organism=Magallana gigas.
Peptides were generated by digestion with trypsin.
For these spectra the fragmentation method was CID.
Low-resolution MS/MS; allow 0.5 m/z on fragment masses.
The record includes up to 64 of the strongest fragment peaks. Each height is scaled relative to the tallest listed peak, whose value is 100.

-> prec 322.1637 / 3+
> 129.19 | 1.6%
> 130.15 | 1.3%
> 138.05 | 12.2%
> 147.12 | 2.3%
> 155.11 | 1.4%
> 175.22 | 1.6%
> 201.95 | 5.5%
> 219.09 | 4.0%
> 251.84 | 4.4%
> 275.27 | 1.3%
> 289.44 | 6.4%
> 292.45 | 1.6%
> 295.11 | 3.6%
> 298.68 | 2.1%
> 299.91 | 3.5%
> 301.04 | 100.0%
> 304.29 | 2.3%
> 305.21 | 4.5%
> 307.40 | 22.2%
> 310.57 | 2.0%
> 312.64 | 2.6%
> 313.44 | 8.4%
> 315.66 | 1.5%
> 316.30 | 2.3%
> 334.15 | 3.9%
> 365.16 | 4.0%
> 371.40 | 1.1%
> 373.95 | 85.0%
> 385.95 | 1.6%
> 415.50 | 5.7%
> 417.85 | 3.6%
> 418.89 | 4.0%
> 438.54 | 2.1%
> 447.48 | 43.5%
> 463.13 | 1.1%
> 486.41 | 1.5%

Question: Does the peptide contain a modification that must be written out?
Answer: Yes, namely oxidation on M2.

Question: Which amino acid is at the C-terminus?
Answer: K, lysine.

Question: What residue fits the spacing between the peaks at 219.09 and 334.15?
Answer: Here the gap is 115.06, a match for aspartate (D) with its residue mass of 115.03.

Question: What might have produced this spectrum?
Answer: AM[+15.9949]DENLKK (99%)

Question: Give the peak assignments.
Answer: {"138.05": "y2++", "147.12": "y1", "219.09": "b2", "251.84": "y4++", "307.40": "y5-H2O++", "334.15": "b3", "373.95": "y6++", "447.48": "y7++"}